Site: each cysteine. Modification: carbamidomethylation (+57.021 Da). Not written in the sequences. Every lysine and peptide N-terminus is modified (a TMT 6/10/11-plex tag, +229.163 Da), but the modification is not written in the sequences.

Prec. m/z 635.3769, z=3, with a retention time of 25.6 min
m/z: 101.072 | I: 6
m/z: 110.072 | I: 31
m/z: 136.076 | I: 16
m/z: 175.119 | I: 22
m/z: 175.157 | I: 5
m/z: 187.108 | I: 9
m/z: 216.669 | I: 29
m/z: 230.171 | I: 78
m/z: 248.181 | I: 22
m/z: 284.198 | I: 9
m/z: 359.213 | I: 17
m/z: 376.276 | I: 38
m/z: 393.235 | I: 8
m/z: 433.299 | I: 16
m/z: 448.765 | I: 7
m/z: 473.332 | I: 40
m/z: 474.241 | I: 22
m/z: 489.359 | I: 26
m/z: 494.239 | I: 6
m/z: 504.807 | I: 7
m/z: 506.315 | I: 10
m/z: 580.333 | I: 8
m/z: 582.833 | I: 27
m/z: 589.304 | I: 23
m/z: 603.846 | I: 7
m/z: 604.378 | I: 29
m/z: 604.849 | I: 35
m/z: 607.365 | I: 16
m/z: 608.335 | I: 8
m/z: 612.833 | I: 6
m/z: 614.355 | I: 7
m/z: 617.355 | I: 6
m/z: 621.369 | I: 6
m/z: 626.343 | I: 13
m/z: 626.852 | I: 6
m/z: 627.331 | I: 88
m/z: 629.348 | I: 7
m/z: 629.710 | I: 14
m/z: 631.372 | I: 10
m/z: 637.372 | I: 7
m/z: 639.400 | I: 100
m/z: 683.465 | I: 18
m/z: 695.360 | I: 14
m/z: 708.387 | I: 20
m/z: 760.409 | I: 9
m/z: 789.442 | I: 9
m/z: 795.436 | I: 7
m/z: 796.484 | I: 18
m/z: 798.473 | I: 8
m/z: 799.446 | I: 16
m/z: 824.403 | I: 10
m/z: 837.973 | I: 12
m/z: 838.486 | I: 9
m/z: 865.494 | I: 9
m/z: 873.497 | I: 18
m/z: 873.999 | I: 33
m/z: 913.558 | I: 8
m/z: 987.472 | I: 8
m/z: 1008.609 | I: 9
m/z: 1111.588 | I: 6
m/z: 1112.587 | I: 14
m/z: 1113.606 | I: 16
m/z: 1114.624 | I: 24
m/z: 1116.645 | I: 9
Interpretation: PGQDIRPIGHDIK
Estimated confidence: 0.99
PTMs: only the fixed ones; Elemental formula: C79[13C]8H144N22[15N]2O23; Cleavages seen: 7 of 12; Species: Rattus norvegicus; Residues the ladder does not order: G2-D4, I5-R6, P7-I8, G9-H10
Interpreted peaks: immonium Q = 101.072, immonium H = 110.072, cleaved tag = 230.171, y1 = 376.276, b6^2 = 448.765, y2 = 489.359, y7^2 = 504.807, y3 = 604.378, b4 = 627.331, prec-NH3^3 = 629.710, y9^2 = 639.400, b11^2 = 708.387, y12^2 = 789.442, y5 = 798.473, y7 = 1008.609

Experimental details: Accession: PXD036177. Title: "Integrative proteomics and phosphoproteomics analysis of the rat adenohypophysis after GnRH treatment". organism=Rattus norvegicus. Recorded for this sample: material: adenohypophysis; multiplexed conditions: negative control and GnRH (gonadorelin) treated. The digesting enzyme was trypsin. Fragmentation by HCD; spectra measured on Q Exactive HF.